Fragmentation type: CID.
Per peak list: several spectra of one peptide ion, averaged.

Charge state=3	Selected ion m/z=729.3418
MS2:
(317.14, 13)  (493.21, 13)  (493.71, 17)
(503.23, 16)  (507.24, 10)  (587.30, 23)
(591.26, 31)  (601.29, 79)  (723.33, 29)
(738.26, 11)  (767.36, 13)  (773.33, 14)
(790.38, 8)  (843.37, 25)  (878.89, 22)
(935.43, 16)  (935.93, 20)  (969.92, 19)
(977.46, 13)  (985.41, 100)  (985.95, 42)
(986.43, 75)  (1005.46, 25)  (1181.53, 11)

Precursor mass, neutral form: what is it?
Using (m/z − 1.00728) × 3, the mass is 2185.004 Da.

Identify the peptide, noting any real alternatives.
SQTLAHETHPVPDEHGSDTK [99%]

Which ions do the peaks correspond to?
  985.41 y9
  601.29 b11++
  985.95 y18++
  591.26 y11++
  723.33 p-H2O+++
  843.37 y15++
  1005.46 b9
  878.89 y16++
  935.93 y17++ iso1
  969.92 b18++
  503.23 b9++
  935.43 y17++
  773.33 y7
  767.36 b7
  493.21 y9++
  977.46 a9
  317.14 b3
  1181.53 y11
  507.24 y5

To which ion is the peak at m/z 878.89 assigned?
At m/z 878.89 the ion is y16++, which denotes the last 16 residues (AHETHPVPDEHGSDTK), charge 2+.